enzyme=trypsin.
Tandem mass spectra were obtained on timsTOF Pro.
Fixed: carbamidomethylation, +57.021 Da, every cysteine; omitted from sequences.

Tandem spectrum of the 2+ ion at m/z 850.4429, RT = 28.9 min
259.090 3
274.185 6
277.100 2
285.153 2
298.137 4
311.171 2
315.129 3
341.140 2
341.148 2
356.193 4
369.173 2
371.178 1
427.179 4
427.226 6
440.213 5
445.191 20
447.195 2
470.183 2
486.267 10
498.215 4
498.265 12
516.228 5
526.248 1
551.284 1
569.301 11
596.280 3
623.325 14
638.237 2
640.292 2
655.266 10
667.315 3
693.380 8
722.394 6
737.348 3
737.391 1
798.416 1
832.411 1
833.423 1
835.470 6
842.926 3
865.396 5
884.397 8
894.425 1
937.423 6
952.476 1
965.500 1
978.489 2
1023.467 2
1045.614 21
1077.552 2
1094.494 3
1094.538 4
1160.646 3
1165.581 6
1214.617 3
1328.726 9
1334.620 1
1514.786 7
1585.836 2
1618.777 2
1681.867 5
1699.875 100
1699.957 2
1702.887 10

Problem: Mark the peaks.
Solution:
- y2, 274.185
- y4, 486.267
- y5, 623.325
- y6, 722.394
- y7, 835.470
- y9, 1045.614
- y10, 1160.646
- y12, 1328.726
- y13(2+), 693.380
- y14, 1514.786
- y15, 1585.836
- b3, 315.129
- b7, 655.266
- b9, 865.396
- b10, 978.489
- b11, 1077.552
- b12, 1214.617
- b7-NH3, 638.237
- precursor, 1699.875
- internal GPAD, 341.148

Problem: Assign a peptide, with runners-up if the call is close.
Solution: NAEGPADPIIVHPDVR - 99%